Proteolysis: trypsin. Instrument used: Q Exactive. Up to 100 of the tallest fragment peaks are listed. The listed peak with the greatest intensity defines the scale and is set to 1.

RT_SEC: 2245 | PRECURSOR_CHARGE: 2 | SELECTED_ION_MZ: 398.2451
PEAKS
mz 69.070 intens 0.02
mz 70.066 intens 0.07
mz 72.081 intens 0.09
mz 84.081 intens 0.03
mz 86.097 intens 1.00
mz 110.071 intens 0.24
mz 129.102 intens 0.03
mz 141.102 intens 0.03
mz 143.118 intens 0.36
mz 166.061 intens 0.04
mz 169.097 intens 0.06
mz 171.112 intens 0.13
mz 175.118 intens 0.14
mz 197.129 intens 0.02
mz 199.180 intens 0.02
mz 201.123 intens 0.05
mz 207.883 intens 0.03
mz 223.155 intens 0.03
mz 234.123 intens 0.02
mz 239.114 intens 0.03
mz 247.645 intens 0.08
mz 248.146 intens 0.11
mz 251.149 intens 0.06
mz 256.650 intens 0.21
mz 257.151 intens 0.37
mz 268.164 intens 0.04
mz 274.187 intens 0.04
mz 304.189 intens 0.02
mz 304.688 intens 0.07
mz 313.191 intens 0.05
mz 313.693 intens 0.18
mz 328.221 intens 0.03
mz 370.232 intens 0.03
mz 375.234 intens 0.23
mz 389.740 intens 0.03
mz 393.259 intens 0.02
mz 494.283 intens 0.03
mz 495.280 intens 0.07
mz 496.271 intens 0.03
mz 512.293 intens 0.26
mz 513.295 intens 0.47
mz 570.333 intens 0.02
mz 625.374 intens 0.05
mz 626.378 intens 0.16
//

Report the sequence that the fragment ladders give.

Converting the precursor at m/z 398.2451 (2+) to neutral mass gives 794.476 Da.

y fragments, read from the C-terminus, starting with one water and one proton (19.018):
y1 175.118: +156.100 = R
y2 274.187: +99.069 = V
y3 375.234: +101.047 = T
y4 512.293: +137.059 = H
y5 625.374: +113.081 = L/I
From the last y ion to the intact peptide (MH+): 170.11 = possibly A + V, or G + L/I

These singly charged ions give only part of the sequence: [gap 170.11]LHTVR. L = Leu or Ile.

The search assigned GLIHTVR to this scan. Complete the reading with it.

170.11 Da is GL, whose residues add up to 170.106.
The whole peptide comes to 794.476 Da, against 794.476 measured.

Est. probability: 99%
Fragment assignments:
mz,ion
175.118,y1
274.187,y2
375.234,y3
512.293,y4
256.650,y4²⁺
625.374,y5
313.191,y5²⁺
171.112,b2
494.283,y4-H2O
247.645,y4-H2O²⁺
304.189,y5-H2O²⁺
143.118,a2
201.123,int. TV
223.155,int. IH-CO
239.114,int. HT
251.149,int. IH
72.081,immonium V
86.097,immonium L/I
110.071,immonium H